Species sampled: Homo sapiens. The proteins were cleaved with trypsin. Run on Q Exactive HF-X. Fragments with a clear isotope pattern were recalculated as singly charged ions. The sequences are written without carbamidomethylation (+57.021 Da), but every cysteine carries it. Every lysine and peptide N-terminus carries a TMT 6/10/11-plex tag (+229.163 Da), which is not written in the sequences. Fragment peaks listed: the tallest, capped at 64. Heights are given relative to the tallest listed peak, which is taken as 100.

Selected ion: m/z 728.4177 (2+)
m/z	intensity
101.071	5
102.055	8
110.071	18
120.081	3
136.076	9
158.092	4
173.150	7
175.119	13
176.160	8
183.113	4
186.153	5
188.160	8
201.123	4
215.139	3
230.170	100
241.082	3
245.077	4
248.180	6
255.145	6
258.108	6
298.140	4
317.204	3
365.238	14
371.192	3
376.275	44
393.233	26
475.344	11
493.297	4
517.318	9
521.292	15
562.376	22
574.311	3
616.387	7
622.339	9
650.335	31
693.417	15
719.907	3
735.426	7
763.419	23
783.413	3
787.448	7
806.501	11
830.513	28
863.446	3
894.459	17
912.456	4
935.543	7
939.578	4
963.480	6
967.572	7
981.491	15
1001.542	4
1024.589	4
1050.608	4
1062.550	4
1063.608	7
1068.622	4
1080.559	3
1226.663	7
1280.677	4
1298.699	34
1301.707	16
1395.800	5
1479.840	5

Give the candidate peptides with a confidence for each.
YQELMSVK, 99%

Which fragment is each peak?
376.275 is y1 | 475.344 is y2 | 562.376 is y3 | 693.417 is y4 | 806.501 is y5 | 935.543 is y6 | 1063.608 is y7 | 393.233 is b1 | 521.292 is b2 | 650.335 is b3 | 763.419 is b4 | 894.459 is b5 | 981.491 is b6 | 1080.559 is b7 | 963.480 is b6-18 | 1062.550 is b7-18 | 365.238 is a1 | 493.297 is a2 | 622.339 is a3 | 735.426 is a4 | 719.907 is parent-17^2 | 258.108 is int QE | 371.192 is int QEL | 101.071 is immonium Q | 102.055 is immonium E | 136.076 is immonium Y | 230.170 is cleaved tag